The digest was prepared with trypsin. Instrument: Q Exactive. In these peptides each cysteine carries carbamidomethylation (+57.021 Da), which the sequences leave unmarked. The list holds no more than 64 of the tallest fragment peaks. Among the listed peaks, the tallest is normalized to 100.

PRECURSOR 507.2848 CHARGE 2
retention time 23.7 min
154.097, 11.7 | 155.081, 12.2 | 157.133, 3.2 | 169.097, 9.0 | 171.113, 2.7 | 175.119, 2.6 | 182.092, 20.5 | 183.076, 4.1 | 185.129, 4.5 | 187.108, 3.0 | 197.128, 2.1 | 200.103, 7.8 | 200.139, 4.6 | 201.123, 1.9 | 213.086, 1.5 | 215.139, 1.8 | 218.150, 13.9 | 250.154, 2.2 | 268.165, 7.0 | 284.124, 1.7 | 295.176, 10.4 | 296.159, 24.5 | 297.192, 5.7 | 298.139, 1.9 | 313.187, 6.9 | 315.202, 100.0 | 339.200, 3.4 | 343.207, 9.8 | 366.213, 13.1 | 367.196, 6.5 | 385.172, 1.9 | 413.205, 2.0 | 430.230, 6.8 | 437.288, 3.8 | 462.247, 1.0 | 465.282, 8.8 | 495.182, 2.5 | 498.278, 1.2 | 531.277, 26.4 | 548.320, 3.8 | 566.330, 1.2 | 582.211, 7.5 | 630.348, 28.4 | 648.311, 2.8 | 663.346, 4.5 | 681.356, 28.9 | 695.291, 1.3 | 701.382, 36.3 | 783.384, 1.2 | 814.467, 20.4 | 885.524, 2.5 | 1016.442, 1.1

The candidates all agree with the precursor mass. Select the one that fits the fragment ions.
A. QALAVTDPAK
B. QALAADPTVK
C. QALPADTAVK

It's A: QALAVTDPAK.

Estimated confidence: high
Ion assignments: 157.133 (AL-CO internal), 169.097 (PA internal), 171.113 (AV internal), 182.092 (b2-H2O+), 183.076 (b2-NH3+), 185.129 (AL internal), 200.103 (b2+), 200.139 (y2-H2O+), 201.123 (y2-NH3+), 213.086 (DP internal), 218.150 (y2+), 284.124 (DPA internal), 295.176 (b3-H2O+), 296.159 (b3-NH3+), 297.192 (y3-H2O+), 313.187 (b3+), 315.202 (y3+), 366.213 (b4-H2O+), 367.196 (b4-NH3+), 385.172 (TDPA internal), 413.205 (y4-NH3+), 430.230 (y4+), 465.282 (b5-H2O+), 498.278 (prec-H2O++), 531.277 (y5+), 566.330 (b6-H2O+), 630.348 (y6+), 681.356 (b7-H2O+), 701.382 (y7+), 814.467 (y8+)